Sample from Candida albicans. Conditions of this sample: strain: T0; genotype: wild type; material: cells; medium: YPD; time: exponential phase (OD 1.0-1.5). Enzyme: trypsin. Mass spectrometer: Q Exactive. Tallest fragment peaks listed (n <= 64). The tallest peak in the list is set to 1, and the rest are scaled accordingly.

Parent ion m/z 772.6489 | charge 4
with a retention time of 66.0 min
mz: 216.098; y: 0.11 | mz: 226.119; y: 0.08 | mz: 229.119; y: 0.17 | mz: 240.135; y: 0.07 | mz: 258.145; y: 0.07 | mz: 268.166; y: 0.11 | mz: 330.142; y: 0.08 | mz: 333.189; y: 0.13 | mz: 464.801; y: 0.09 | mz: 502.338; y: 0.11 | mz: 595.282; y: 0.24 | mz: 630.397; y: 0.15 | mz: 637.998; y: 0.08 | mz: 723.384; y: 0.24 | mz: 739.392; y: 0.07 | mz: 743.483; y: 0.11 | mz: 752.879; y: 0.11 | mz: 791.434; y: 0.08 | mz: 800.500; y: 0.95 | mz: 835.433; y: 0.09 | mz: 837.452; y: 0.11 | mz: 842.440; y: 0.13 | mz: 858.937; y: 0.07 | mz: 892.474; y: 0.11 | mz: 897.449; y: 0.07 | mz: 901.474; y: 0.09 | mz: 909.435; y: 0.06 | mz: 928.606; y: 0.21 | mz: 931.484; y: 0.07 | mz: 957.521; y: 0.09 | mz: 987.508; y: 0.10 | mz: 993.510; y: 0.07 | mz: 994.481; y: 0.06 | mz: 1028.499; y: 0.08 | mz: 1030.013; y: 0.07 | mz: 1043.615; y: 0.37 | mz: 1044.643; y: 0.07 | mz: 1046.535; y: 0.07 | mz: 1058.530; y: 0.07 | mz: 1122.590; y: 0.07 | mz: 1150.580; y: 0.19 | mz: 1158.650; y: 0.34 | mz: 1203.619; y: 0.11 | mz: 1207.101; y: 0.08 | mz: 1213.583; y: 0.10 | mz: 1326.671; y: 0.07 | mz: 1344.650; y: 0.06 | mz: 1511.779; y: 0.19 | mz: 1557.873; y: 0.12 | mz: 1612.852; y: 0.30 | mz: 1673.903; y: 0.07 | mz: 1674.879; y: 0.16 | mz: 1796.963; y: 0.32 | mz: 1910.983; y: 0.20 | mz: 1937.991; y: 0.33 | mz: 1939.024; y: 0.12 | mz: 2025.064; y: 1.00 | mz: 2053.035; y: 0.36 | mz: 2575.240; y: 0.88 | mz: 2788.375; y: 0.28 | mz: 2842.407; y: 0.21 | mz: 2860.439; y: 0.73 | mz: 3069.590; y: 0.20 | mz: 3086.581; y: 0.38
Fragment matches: 502.338 [y(4)], 630.397 [y(5) +Q], 743.483 [y(6) +L], 800.500 [y(7) +G], 928.606 [y(8) +K], 464.801 [y(8) 2+], 1043.615 [y(9) +D], 1158.650 [y(10) +D], 1557.873 [y(14)], 1937.991 [y(17) +HQD], 2053.035 [y(18) +D], 2575.240 [y(22)], 1344.650 [y(23) 2+ +L], 2860.439 [y(25) +AT], 791.434 [b(7)], 1150.580 [b(10) +MID], 892.474 [y(16)-NH3 2+], 2842.407 [y(25)-H2O], 1122.590 [a(10)], 216.098 [int(TN)], 229.119 [int(ID)]
Likeliest peptide: KVATLYDMIDHQDATNLDDKGLQLTIR, probability 0.99
Mass error: -1.3 ppm | Explained intensity: 48% | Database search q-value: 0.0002 | Protein match: Thioredoxin peroxidase (PRX1, Q5A5A0) | Residues: 127-153